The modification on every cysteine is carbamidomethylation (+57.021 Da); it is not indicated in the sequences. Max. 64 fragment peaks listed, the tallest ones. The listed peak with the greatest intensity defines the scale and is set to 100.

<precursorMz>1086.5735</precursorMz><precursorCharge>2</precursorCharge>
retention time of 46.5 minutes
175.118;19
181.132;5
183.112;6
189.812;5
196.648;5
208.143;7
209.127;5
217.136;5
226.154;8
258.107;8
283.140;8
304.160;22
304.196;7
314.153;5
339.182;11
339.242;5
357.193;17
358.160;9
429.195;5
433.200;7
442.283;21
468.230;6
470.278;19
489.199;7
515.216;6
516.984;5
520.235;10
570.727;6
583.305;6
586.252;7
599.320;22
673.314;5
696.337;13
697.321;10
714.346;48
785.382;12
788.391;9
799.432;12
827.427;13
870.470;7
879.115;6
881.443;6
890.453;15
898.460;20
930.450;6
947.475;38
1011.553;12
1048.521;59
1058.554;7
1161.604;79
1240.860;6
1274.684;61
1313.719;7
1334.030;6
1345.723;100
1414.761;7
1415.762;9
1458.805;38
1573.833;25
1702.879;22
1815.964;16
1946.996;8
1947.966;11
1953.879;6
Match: [Delta:H(2)C(2)]-KAMLEDIAILTGGTVISEER (0.90)
From protein: Chaperonin GroEL (groEL, A5FIV1)
Position in protein: 286-305
Protein's organism: Flavobacterium johnsoniae
Peak annotations:
175.118;19 "y1"
181.132;5 "unknown"
183.112;6 "unknown"
189.812;5 "unknown"
196.648;5 "unknown"
208.143;7 "b2-18"
209.127;5 "b2-17"
217.136;5 "unknown"
226.154;8 "b2"
258.107;8 "unknown"
283.140;8 "unknown"
304.160;22 "y2"
304.196;7 "unknown"
314.153;5 "unknown"
339.182;11 "b3-18"
339.242;5 "unknown"
357.193;17 "b3"
358.160;9 "int LED"
429.195;5 "int EDIA"
433.200;7 "y3"
442.283;21 "a4"
468.230;6 "unknown"
470.278;19 "b4"
489.199;7 "int MLED"
515.216;6 "unknown"
516.984;5 "unknown"
520.235;10 "y4"
570.727;6 "unknown"
583.305;6 "unknown"
586.252;7 "unknown"
599.320;22 "b5"
673.314;5 "unknown"
696.337;13 "b6-18"
697.321;10 "b6-17"
714.346;48 "b6"
785.382;12 "unknown"
788.391;9 "unknown"
799.432;12 "a7"
827.427;13 "b7"
870.470;7 "b17^2"
879.115;6 "unknown"
881.443;6 "b8-17"
890.453;15 "y8"
898.460;20 "b8"
930.450;6 "y9-17"
947.475;38 "y9"
1011.553;12 "b9"
1048.521;59 "y10"
1058.554;7 "unknown"
1161.604;79 "y11"
1240.860;6 "unknown"
1274.684;61 "y12"
1313.719;7 "unknown"
1334.030;6 "unknown"
1345.723;100 "y13"
1414.761;7 "unknown"
1415.762;9 "unknown"
1458.805;38 "y14"
1573.833;25 "y15"
1702.879;22 "y16"
1815.964;16 "y17"
1946.996;8 "y18"
1947.966;11 "unknown"
1953.879;6 "unknown"

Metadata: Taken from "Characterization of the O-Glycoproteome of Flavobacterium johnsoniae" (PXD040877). Organism of origin: Flavobacterium johnsoniae UW101. The protease here was trypsin. Spectra from Orbitrap Fusion Lumos.